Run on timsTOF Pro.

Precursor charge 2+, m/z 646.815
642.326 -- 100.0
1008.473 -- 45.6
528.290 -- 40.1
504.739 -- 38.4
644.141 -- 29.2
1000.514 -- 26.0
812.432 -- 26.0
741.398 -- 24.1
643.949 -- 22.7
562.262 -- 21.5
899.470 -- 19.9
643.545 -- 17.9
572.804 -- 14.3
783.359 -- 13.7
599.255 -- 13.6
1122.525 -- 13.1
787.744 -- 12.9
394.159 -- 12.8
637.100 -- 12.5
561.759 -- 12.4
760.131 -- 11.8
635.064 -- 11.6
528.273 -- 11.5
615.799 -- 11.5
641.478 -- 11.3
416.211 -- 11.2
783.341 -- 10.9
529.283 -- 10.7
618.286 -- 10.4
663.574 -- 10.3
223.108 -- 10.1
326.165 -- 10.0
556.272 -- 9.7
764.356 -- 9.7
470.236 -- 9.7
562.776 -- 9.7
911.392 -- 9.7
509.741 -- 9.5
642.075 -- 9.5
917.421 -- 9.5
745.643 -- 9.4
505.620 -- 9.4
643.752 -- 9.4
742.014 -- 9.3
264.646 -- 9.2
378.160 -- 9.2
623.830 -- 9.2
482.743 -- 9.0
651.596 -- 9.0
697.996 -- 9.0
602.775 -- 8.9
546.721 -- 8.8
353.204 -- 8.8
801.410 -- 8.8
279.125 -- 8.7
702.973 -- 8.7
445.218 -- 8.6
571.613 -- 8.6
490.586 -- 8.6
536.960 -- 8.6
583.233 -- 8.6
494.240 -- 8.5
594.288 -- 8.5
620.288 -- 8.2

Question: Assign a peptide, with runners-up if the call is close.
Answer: YETSAVNPQQR - high, 99%

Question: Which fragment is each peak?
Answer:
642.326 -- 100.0 y5
1008.473 -- 45.6 n/a
528.290 -- 40.1 y4
504.739 -- 38.4 n/a
644.141 -- 29.2 n/a
1000.514 -- 26.0 y9
812.432 -- 26.0 y7
741.398 -- 24.1 y6
643.949 -- 22.7 n/a
562.262 -- 21.5 n/a
899.470 -- 19.9 y8
643.545 -- 17.9 n/a
572.804 -- 14.3 n/a
783.359 -- 13.7 n/a
599.255 -- 13.6 n/a
1122.525 -- 13.1 n/a
787.744 -- 12.9 n/a
394.159 -- 12.8 b3
637.100 -- 12.5 n/a
561.759 -- 12.4 n/a
760.131 -- 11.8 n/a
635.064 -- 11.6 n/a
528.273 -- 11.5 n/a
615.799 -- 11.5 n/a
641.478 -- 11.3 n/a
416.211 -- 11.2 n/a
783.341 -- 10.9 n/a
529.283 -- 10.7 n/a
618.286 -- 10.4 n/a
663.574 -- 10.3 n/a
223.108 -- 10.1 n/a
326.165 -- 10.0 n/a
556.272 -- 9.7 y10-H2O^2
764.356 -- 9.7 n/a
470.236 -- 9.7 n/a
562.776 -- 9.7 n/a
911.392 -- 9.7 n/a
509.741 -- 9.5 n/a
642.075 -- 9.5 n/a
917.421 -- 9.5 n/a
745.643 -- 9.4 n/a
505.620 -- 9.4 n/a
643.752 -- 9.4 n/a
742.014 -- 9.3 n/a
264.646 -- 9.2 n/a
378.160 -- 9.2 n/a
623.830 -- 9.2 n/a
482.743 -- 9.0 n/a
651.596 -- 9.0 n/a
697.996 -- 9.0 n/a
602.775 -- 8.9 n/a
546.721 -- 8.8 n/a
353.204 -- 8.8 n/a
801.410 -- 8.8 n/a
279.125 -- 8.7 n/a
702.973 -- 8.7 n/a
445.218 -- 8.6 n/a
571.613 -- 8.6 n/a
490.586 -- 8.6 n/a
536.960 -- 8.6 n/a
583.233 -- 8.6 n/a
494.240 -- 8.5 n/a
594.288 -- 8.5 n/a
620.288 -- 8.2 n/a